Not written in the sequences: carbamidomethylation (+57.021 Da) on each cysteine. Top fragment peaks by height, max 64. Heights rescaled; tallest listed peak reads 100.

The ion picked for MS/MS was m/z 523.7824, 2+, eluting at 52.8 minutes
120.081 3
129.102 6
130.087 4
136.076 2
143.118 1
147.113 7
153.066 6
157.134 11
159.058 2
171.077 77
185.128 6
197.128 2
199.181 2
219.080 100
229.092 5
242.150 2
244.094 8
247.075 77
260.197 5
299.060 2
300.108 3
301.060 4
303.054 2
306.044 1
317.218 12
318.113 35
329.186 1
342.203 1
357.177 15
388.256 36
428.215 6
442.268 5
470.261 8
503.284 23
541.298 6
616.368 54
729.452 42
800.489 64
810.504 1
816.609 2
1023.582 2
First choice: DMAIIDAGLK, probability 99%
Modified residues: none; Formula: C45H79N11O15S; Calculated mass: 1045.5478 Da; Intensity explained: 78%; Bonds covered: 8 of 9; Protein's organism: Brucella abortus; Neutral mass: 1045.550 Da
Marked peaks: y1-H2O = 129.102, y1-NH3 = 130.087, y1 = 147.113, internal-AI-CO = 157.134, internal-AI = 185.128, a2 = 219.080, internal-AGL = 242.150, internal-DAG = 244.094, b2 = 247.075, y2 = 260.197, y3 = 317.218, b3 = 318.113, internal-IID = 342.203, internal-IDAG = 357.177, y4 = 388.256, y5 = 503.284, y6 = 616.368, y7 = 729.452, y8 = 800.489

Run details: This sample is of Brucella abortus origin. Protease for the digest: trypsin. The data come from Q Exactive.